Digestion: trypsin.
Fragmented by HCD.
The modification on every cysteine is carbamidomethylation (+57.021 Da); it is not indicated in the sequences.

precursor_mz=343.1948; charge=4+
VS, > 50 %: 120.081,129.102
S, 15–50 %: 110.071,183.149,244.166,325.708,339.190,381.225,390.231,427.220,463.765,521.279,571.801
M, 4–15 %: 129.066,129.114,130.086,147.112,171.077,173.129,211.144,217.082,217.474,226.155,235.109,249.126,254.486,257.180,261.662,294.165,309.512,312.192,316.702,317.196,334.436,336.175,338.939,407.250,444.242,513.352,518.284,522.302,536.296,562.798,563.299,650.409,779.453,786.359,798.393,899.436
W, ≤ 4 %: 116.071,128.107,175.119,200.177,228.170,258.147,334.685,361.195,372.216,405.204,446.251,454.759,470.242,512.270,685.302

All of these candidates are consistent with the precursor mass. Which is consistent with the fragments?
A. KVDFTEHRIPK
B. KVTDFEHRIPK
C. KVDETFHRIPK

B.

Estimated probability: 99%
Marked peaks: 110.071 H immonium, 120.081 F immonium, 129.102 y1-18, 129.114 R immonium, 130.086 y1-17, 147.112 y1, 200.177 a2, 211.144 b2-17, 217.082 internal TD, 217.474 y5^3, 226.155 y2-18, 228.170 b2, 244.166 y2, 257.180 y4^2, 294.165 internal HR, 309.512 y7^3, 312.192 b3-17, 317.196 y5-17^2, 325.708 y5^2, 338.939 precursor-17^4, 339.190 precursor-17^4 M+1, 381.225 y6-18^2, 390.231 y6^2, 407.250 internal HRI, 427.220 b4-17, 444.242 b4, 454.759 y7-18^2, 463.765 y7^2, 512.270 y8-18^2, 513.352 y4, 521.279 y8^2, 536.296 internal EHRI, 562.798 y9-18^2, 571.801 y9^2, 650.409 y5, 779.453 y6